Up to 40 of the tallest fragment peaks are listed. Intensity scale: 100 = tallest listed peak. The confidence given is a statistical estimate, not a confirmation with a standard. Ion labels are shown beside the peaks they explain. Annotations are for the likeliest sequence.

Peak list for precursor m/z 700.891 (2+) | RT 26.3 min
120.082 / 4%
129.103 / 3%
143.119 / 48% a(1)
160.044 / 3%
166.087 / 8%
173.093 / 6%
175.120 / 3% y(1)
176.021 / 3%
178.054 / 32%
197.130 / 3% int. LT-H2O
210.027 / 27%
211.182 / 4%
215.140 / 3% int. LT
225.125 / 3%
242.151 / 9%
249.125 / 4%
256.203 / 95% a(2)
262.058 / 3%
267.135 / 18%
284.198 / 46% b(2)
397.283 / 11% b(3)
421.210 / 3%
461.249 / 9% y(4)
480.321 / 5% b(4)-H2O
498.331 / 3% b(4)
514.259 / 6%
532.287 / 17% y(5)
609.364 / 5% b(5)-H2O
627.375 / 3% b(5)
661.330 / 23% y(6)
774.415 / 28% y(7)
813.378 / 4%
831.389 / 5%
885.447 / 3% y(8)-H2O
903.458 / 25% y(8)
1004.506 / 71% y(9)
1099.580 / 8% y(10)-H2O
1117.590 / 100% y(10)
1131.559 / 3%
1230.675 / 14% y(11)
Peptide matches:
1. (+57.02)-LLLTEIEAGQTR, leaning

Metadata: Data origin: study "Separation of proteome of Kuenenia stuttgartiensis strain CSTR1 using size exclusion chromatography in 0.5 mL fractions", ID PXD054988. Sample: Candidatus Kuenenia stuttgartensis. Conditions of this sample: run type: fraction series; strain: CSTR1; material: cell extract; extract: size exclusion fraction F4 (0.5 mL); fraction: F4. Protease for the digest: trypsin. Spectra were acquired by HCD fragmentation; the instrument was Orbitrap Fusion.